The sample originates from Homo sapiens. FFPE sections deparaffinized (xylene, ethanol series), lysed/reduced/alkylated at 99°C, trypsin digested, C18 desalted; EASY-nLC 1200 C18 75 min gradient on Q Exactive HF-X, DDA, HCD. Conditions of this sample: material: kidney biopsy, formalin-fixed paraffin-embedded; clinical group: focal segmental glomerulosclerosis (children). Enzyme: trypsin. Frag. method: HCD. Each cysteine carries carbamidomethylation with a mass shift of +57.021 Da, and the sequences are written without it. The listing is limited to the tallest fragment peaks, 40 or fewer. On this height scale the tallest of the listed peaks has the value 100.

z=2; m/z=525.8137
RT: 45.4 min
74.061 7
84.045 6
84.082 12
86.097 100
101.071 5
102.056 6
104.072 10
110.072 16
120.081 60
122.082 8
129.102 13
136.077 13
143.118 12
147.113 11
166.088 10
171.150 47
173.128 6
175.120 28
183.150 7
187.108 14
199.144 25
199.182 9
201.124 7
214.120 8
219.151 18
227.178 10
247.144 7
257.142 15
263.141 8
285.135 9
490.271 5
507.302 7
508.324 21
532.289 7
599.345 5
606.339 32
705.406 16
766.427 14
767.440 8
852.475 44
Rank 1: VVFVGNFLR (prob. 99%)
PTMs: none | Elemental formula: C51H79N13O11 | Calculated monoisotopic mass: 1049.6022 Da | Precursor mass error: +10.1 ppm | Explained intensity: 57% | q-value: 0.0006 | Observed mass: 1049.613 Da
Matched peaks: 175.120 = y1+; 606.339 = y5+; 705.406 = y6+; 852.475 = y7+; 199.144 = b2+; 532.289 = y4-NH3+; 171.150 = a2+; 219.151 = int. VF-CO; 247.144 = int. VF; 86.097 = immonium L/I; 120.081 = immonium F